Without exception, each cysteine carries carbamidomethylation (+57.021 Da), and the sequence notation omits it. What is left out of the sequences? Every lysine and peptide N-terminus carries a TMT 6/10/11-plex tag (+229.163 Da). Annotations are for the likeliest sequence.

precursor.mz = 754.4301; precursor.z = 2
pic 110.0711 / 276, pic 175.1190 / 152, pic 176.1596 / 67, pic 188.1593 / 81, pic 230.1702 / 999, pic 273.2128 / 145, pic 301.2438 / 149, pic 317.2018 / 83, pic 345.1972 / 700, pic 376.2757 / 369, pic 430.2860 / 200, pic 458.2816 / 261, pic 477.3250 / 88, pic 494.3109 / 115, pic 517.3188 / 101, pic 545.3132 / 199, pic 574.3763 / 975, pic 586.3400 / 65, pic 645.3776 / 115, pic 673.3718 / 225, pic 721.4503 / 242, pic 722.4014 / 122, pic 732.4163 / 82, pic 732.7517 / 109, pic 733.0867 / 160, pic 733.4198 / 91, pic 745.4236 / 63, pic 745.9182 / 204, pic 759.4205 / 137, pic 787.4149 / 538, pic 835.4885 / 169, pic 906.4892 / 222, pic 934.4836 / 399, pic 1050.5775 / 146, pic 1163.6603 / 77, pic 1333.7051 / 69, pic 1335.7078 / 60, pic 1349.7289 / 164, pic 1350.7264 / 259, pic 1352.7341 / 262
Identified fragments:
whole tag: 230.1702
a1: 317.2018
b1: 345.1972
y1: 376.2757
a2: 430.2860
b2: 458.2816
y2: 477.3250
a3: 517.3188
b3: 545.3132
y3: 574.3763
a4: 645.3776
b4: 673.3718
y4: 721.4503
p-H2O²⁺: 745.4236
p-NH3²⁺: 745.9182
a5: 759.4205
b5: 787.4149
y5: 835.4885
a6: 906.4892
b6: 934.4836
y7: 1050.5775
y8: 1163.6603
Sequence: DISQNFPTK
Est. probability: 99%
Modifications: only the fixed ones
Formula: C62[13C]8H112N14[15N]2O20
Theoretical neutral mass: 1506.8448 Da
Mass error: +0.6 ppm
Matched intensity: 73%
Backbone bonds with an ion: 8 of 8
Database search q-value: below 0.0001
Neutral mass: 1506.846 Da
Residues whose order the peaks leave open: none

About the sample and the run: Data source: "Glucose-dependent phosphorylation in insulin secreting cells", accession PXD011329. Organism of origin: Rattus norvegicus. The sample: strain: INS-1E; material: cell lysate; medium: Krebs-Ringer bicarbonate HEPES buffer; multiplexed conditions: high glucose 16.7 mM and low glucose 2.5 mM at 5, 30 and 60 min. Digestion was done with trypsin. Acquisition was done on LTQ Orbitrap Elite.